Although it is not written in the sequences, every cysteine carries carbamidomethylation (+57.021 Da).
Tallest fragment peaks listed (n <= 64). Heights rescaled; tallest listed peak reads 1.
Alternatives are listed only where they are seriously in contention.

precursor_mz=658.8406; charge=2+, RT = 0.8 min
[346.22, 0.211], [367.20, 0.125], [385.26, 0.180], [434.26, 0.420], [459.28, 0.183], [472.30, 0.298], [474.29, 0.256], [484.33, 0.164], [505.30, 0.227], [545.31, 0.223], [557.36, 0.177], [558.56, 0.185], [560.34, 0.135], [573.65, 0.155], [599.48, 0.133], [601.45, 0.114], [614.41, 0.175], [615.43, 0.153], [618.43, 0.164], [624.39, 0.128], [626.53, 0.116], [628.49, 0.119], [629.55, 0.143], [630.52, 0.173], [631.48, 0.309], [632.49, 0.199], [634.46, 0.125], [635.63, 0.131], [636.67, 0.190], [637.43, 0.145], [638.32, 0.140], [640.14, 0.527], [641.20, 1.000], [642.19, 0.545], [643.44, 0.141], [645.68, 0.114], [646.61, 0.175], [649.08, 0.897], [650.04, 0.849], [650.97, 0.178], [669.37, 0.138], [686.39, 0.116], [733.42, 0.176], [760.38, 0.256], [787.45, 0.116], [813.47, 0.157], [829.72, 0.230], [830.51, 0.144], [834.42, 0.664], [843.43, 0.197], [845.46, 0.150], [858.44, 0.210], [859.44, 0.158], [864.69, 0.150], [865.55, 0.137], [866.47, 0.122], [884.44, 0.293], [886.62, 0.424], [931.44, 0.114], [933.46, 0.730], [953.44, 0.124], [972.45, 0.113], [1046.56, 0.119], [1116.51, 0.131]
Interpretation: AVTADVEATLGNR (prob. 0.99)
Error: -5.0 ppm | Matched intensity: 12% | Observed mass: 1315.667 Da | Order not fixed by the main ion series: A1-D5, G11-R13
Fragment annotation:
* 346.22 = y3
* 459.28 = y4
* 557.36 = b6
* 560.34 = y5
* 631.48 = y6
* 686.39 = b7
* 760.38 = y7
* 858.44 = b9
* 859.44 = y8
* 953.44 = b10-H2O

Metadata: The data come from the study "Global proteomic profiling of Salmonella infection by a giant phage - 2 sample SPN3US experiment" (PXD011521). Proteolysis was carried out with trypsin. Acquisition instrument: LTQ Orbitrap Velos. Low-resolution MS/MS; allow 0.5 m/z on fragment masses.